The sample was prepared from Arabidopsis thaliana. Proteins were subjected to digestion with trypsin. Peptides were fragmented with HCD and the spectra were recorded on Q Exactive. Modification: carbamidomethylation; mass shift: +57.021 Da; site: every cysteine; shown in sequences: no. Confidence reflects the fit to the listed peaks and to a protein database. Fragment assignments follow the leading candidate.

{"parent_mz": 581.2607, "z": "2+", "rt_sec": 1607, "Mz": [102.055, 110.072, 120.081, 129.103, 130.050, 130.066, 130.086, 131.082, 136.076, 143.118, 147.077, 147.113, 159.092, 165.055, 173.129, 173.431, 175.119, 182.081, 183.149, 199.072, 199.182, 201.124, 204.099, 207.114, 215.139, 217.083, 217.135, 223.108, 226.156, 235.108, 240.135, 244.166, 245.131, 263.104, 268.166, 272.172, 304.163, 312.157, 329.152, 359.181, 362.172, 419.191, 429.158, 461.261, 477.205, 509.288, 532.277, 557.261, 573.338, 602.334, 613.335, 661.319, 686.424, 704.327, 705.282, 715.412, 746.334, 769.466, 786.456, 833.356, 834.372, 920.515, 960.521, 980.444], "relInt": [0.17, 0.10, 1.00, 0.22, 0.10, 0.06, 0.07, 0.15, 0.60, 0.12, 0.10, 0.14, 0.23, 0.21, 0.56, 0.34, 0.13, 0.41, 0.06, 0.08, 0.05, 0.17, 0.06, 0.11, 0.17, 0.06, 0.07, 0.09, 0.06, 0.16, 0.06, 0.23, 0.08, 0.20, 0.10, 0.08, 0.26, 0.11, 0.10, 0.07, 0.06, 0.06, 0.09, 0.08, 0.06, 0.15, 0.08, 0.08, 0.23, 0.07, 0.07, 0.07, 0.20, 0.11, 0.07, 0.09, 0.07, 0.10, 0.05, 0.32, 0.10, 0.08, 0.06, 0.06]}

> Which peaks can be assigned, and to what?
y1 +Y (182.081), y2 +F (329.152), b2 +KP (226.156), b5 +DTD (557.261), b6 +F (704.327), b7 +E (833.356), b8 +F (980.444), immonium E (102.055), immonium F (120.081), immonium Y (136.076)

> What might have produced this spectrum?
KPDTDFEFY
ID confidence: 98%
Also possible: none close

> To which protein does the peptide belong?
26S proteasome regulatory subunit 6B homolog (RPT3, Q9SEI4), residues 399 to 407; number of other genes with the same peptide: 1.

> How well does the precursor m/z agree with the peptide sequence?
Theory gives m/z 581.2586; the error is then +3.6 ppm.

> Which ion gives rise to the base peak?
mz=120.081; ion=immonium F; description=the immonium ion of phenylalanine